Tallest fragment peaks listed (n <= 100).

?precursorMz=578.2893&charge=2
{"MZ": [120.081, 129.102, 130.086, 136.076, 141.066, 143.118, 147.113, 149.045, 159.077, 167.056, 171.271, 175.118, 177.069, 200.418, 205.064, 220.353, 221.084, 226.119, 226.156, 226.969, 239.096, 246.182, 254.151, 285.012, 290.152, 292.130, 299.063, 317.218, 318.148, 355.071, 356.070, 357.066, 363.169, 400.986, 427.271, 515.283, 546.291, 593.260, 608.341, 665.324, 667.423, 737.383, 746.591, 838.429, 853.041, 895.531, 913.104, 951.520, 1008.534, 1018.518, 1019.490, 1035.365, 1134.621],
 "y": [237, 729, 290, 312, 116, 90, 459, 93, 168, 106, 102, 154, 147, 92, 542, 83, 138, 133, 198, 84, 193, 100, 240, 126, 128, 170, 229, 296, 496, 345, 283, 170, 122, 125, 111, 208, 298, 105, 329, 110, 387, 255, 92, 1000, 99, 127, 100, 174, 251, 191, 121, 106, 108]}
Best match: M[Oxidation]GLTEYQAVK 0.99
PTMs: oxidation on M1; Molecular formula: C50H82N12O17S; Monoisotopic mass: 1154.5642 Da; Matched intensity: 56%; Bonds covered: 8 of 9; Neutral mass: 1154.564 Da; Residues whose order the peaks leave open: Y6-Q7
Labelled peaks: 147.113 (y1), 246.182 (y2), 317.218 (y3), 608.341 (y5), 737.383 (y6), 838.429 (y7), 951.520 (y8), 1008.534 (y9), 205.064 (b2), 318.148 (b3), 129.102 (y1-H2O), 130.086 (y1-NH3), 141.066 (b2-CH4SO), 254.151 (b3-CH4SO), 177.069 (a2), 290.152 (a3), 546.291 (p-CH4SO^2+), 292.130 (internal-YQ), 363.169 (internal-YQA), 136.076 (immonium Y)

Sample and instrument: Cleavage enzyme: trypsin. Spectra were acquired on Q Exactive HF.